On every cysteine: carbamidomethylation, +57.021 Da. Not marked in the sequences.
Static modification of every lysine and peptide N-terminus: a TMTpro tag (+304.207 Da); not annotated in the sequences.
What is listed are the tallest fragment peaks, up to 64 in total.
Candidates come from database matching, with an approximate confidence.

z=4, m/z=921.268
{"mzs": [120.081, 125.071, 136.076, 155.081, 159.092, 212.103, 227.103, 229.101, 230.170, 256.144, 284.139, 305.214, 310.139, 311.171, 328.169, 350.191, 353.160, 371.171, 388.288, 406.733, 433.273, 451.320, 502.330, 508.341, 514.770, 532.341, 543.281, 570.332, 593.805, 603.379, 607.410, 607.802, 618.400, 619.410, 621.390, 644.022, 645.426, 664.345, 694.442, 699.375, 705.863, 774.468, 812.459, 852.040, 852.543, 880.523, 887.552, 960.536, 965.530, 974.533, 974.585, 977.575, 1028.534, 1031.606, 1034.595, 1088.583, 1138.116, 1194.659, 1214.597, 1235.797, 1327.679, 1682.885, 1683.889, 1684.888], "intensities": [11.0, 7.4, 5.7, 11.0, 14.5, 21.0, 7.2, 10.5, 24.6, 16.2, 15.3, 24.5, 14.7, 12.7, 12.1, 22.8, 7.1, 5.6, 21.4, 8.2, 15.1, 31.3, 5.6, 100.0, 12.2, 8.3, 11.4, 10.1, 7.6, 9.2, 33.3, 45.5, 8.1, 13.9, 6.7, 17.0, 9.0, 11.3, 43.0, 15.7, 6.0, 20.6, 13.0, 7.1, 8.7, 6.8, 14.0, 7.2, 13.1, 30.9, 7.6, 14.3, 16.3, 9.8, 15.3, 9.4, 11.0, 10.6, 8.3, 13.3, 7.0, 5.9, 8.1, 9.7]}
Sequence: QHEITDGEITSKPMVLFLGPWSVGK
Probability: 0.99
Elemental formula: C150[13C]21H272N34[15N]6O46S
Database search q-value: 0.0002
Source protein: Sarcalumenin (Srl, Q7TQ48)
Neutral mass: 3681.043 Da
Stretches of unproven order: T5-D6, T10-K12, P13-M14, F17-L18
Peak identities: 120.08 (imm F), 155.08 (int. GP), 159.09 (imm W), 229.10 (int. PM), 256.14 (int. PW-CO), 284.14 (int. PW), 305.21 (whole tag), 328.17 (int. PMV), 350.19 (b3++), 353.16 (int. PWS-H2O), 371.17 (int. PWS), 406.73 (b4++), 433.27 (b1+), 451.32 (y1+), 508.34 (y2+), 514.77 (b6++), 543.28 (b7++), 570.33 (b2+), 603.38 (int. TSK-H2O), 607.41 (y3+), 607.80 (b8++), 621.39 (int. TSK), 664.35 (b9++), 694.44 (y4+), 699.38 (b3+), 705.86 (b10-H2O++), 812.46 (b4+), 880.52 (y5+), 965.53 (b12-H2O++), 974.53 (b12++), 977.58 (y6+), 1028.53 (b6+), 1034.60 (y7+), 1088.58 (b14++), 1138.12 (b15++), 1194.66 (b16++), 1214.60 (b8+), 1327.68 (b9+)

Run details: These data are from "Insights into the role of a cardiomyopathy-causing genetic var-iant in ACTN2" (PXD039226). This sample is of Mus musculus origin. Conditions of this sample: strain: C57BL/6J; material: embryonic heart ventricle; time: embryonic day 15.5; multiplexed genotypes: wild type and homozygous Actn2 p.Met228Thr (6 each). Proteins were proteolysed with trypsin. Mass spectrometer used: Q Exactive HF.